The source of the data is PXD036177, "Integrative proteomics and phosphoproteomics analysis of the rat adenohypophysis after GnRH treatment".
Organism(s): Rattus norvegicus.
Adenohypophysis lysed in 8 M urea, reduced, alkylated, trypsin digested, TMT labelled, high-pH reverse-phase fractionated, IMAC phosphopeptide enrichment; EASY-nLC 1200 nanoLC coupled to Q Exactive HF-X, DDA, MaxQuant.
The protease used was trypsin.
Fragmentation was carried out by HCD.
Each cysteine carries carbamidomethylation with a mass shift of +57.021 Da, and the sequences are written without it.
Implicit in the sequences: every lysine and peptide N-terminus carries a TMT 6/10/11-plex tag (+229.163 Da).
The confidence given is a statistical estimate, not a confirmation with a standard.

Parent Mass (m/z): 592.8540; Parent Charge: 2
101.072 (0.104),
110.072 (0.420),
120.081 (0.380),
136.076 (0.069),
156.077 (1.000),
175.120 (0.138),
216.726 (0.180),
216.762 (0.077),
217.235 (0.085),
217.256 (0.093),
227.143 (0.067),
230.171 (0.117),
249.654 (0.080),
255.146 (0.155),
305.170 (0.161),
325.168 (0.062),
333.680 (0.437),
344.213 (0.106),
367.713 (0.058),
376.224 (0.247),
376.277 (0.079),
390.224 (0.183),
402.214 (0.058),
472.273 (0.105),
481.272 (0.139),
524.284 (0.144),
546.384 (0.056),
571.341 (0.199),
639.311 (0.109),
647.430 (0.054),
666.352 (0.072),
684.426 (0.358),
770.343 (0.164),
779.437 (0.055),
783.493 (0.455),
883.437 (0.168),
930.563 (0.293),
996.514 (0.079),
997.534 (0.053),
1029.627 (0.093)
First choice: NQVLVFVH
Match probability: 99%
Molecular formula: C53[13C]4H90N13[15N]O13 | Error: +1.5 ppm | Cleavages seen: 7 of 7 | Order taken from the database: none
Fragment matches: {"101.072": "Q immonium", "110.072": "H immonium", "120.081": "F immonium", "156.077": "y1", "230.171": "whole tag", "255.146": "y2", "344.213": "b1", "402.214": "y3", "472.273": "b2", "571.341": "b3", "684.426": "b4", "783.493": "b5", "930.563": "b6", "1029.627": "b7"}